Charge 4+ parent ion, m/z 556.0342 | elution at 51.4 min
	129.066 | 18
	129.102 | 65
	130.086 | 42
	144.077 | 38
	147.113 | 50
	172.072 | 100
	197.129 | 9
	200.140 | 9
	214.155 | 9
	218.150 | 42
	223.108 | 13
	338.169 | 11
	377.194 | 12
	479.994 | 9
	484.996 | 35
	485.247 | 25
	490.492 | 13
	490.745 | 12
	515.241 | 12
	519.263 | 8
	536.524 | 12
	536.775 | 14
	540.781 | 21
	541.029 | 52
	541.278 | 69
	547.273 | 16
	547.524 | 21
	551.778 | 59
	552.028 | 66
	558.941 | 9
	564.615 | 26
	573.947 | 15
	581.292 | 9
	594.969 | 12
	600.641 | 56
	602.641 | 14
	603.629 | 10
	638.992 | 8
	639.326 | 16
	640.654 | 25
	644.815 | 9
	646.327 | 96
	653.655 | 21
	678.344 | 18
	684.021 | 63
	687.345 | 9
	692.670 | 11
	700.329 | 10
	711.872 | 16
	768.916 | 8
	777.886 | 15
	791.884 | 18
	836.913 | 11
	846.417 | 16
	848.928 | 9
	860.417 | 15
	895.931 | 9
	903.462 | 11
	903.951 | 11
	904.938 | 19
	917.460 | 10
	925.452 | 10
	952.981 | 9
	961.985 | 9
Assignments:
mz,ion
147.113,y(1) +K
218.150,y(2) +A
515.241,y(4) +C[Carbamidomethyl]H
644.815,y(10)++
600.641,y(14)+++
646.327,y(15)+++ +H
484.996,y(15)++++
684.021,y(16)+++ +I
172.072,b(1) +[Carbamyl]-Q
129.102,y(1)-H2O
130.086,y(1)-NH3
200.140,y(2)-H2O
700.329,y(11)-NH3++
338.169,b(5)-NH3++
925.452,b(14)-NH3++
144.077,a(1)
551.778,parent-NH3++++
485.247,y(15)++++ isotope
552.028,parent-NH3++++ isotope
Putative peptide: [Carbamyl]-QIHNRIQQLNFRDC[Carbamidomethyl]HAK, 35%
Observed mass: 2220.108 Da

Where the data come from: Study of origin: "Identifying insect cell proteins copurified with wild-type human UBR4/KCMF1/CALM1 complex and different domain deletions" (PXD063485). Taxonomy: Trichoplusia ni. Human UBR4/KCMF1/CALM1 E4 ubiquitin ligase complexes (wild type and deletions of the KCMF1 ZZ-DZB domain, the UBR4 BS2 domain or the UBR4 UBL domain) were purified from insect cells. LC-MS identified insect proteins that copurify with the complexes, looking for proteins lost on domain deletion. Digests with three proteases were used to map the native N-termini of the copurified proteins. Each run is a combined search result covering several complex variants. Conditions of this sample: strain: High Five cells; material: purified recombinant human UBR4/KCMF1/CALM1 complex with copurified insect proteins; extract: HisTrap affinity and size-exclusion purification. The protease here was trypsin. Instrument used: Orbitrap Exploris 480. Fragmentation used: HCD.